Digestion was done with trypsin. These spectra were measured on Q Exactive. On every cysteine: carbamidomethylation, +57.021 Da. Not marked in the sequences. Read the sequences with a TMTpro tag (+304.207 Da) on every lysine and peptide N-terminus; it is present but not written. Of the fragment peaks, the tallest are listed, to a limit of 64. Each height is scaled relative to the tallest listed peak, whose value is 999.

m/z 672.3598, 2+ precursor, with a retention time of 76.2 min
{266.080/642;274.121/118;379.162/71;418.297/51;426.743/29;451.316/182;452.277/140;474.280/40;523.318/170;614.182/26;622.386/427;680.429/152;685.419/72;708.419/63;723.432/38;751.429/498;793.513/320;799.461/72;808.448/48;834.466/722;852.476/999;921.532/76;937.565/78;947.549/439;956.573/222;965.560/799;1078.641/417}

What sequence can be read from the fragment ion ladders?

From precursor m/z 672.3598 and charge 2+, the neutral mass comes to 1342.705 Da.

b series read N-terminus first; origin at a proton (1.007):
b1 452.277: +451.270 = F with the terminal +304.21
b2 523.318: +71.041 = A
b3 622.386: +99.068 = V
b4 751.429: +129.043 = E
b5 852.476: +101.047 = T
b6 965.560: +113.084 = L/I
b7 1078.641: +113.081 = L/I
MH+ - H2O - last b ion: 247.06 = a gap, perhaps C(+57.02) + S

What the steps support is FAVETLL[247.06]; they leave the rest open. Mass does not tell L from I, so L stands for either.

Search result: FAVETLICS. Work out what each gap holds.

- C(+57.02)S: calculated 247.063, observed 247.06
Calculated mass 1342.713 Da; observed 1342.705 Da.

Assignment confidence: high, 90%
Annotation: 266.080 [y2]; 274.121 [internal IC]; 379.162 [y3]; 452.277 [b1]; 523.318 [b2]; 622.386 [b3]; 723.432 [a4]; 751.429 [b4]; 834.466 [b5-H2O]; 852.476 [b5]; 937.565 [a6]; 947.549 [b6-H2O]; 965.560 [b6]; 1078.641 [b7]